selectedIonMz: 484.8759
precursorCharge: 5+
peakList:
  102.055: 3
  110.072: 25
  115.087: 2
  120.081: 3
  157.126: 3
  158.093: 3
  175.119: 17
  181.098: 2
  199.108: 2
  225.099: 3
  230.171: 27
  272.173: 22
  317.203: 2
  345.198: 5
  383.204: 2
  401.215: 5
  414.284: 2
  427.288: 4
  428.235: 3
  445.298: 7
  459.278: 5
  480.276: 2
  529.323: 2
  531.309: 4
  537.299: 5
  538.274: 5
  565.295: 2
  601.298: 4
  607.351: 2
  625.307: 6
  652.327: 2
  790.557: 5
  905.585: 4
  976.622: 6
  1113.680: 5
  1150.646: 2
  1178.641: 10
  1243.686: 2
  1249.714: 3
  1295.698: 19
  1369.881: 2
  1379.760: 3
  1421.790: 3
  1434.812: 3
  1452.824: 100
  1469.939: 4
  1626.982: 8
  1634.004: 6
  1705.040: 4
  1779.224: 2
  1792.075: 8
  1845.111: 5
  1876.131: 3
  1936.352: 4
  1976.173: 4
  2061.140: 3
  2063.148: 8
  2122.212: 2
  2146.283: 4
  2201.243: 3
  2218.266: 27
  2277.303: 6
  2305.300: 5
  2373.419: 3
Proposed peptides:
1. (+229.16)-DM(+15.99)HSAYK(+229.16)HADGK(+229.16)K(+229.16) (confidence 0.99)
Molecular formula: C95[13C]16H178N24[15N]4O29S | Precursor mass error: -0.9 ppm | Bond coverage: 8 of 12 | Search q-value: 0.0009 | Protein match: U1 small nuclear ribonucleoprotein 70 kDa (SNRNP70, P08621) | Position in protein: 156-168
Matched peaks: y_3 = 790.557, y_4 = 905.585, y_5 = 976.622, y_6 = 1113.680, y_8 = 1634.004, y_9 = 1705.040, y_10 = 1792.075, b_1 = 345.198, b_2-CH4SO = 428.235, b_3-CH4SO = 565.295, b_4-CH4SO = 652.327, b_7-CH4SO = 1243.686, a_1 = 317.203, a_3 = 601.298, Imm-H = 110.072, whole tag = 230.171

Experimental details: The sample was prepared from Homo sapiens. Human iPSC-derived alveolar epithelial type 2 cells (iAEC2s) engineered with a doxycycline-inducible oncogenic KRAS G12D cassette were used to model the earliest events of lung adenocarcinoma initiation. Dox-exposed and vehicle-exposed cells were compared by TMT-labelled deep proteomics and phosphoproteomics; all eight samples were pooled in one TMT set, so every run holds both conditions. Recorded for this sample: strain: iPSC line with NKX2-1 GFP and SFTPC tdTomato reporters; material: iPSC-derived alveolar epithelial type 2 cells; genotype: doxycycline-inducible KRAS G12D in AAVS1; extract: whole proteome; tmt mix: doxycycline vs vehicle. Digestion protease: trypsin. The peptides were measured on Q Exactive HF-X. Multiply charged fragments may be listed at their singly charged m/z, since the data were charge-deconvoluted.